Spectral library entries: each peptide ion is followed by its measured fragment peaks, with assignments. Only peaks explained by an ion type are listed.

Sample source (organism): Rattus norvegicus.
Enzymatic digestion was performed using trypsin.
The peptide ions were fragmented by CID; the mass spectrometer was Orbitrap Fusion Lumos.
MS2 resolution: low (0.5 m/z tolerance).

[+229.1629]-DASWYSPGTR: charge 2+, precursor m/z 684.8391
345.2; 0.41 b1 | 388.3; 0.10 a2 | 413.2; 0.20 y4-NH3 | 416.3; 0.19 b2 | 430.2; 0.27 y4 | 475.2; 0.07 a3 | 485.2; 0.06 b3-H2O | 499.3; 0.06 y5-H2O | 503.3; 0.23 b3 | 517.3; 0.21 y5 |
671.3; 0.10 b4-H2O | 672.3; 0.05 b4-H2O 13C | 675.8; 0.58 prec-H2O 2+ | 680.4; 0.11 y6 | 689.3; 0.10 b4 | 834.4; 0.04 b5-H2O | 852.4; 0.41 b5 | 853.3; 0.04 b5 13C | 866.3; 0.20 y7 | 911.4; 0.06 a6 |
921.3; 0.21 b6-H2O | 939.4; 1.00 b6 | 940.3; 0.07 b6 13C | 953.4; 0.39 y8 | 1024.5; 0.54 y9 | 1025.6; 0.04 y9 13C | 1093.6; 0.06 b8 | 1176.5; 0.04 b9-H2O | 1194.6; 0.11 b9
Est. probability: 99%

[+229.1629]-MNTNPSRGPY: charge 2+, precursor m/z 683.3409
279.2; 0.10 y2 | 333.2; 0.09 a1 | 336.2; 0.11 y3 | 361.2; 0.18 b1 | 447.2; 0.04 a2 | 475.3; 0.25 b2 | 492.2; 0.05 y4 | 515.8; 1.00 b7 2+ | 544.3; 0.27 b8 2+ | 548.3; 0.08 a3 |
558.3; 0.02 b3-H2O | 576.2; 0.20 b3 | 579.3; 0.04 y5 | 592.9; 0.25 b9 2+ | 658.4; 0.04 y6-H2O | 659.3; 0.10 y6-NH3 | 672.4; 0.07 b4-H2O | 674.6; 0.99 prec-H2O 2+ | 676.4; 0.42 y6 | 677.4; 0.03 y6 13C |
690.3; 0.53 b4 | 691.2; 0.04 b4 13C | 773.3; 0.07 y7-NH3 | 787.4; 0.06 b5 | 790.4; 0.17 y7 | 846.4; 0.02 a6 | 856.4; 0.03 b6-H2O | 857.5; 0.06 b6-NH3 | 873.4; 0.06 y8-H2O | 874.4; 0.19 b6 |
891.4; 0.32 y8 | 892.5; 0.03 y8 13C | 988.4; 0.13 y9-NH3 | 1005.5; 0.51 y9 | 1006.6; 0.03 y9 13C | 1013.5; 0.35 b7-NH3 | 1014.4; 0.03 b7-NH3 13C | 1030.5; 0.06 b7 | 1070.5; 0.24 b8-NH3 | 1087.6; 0.03 b8
Est. probability: 99%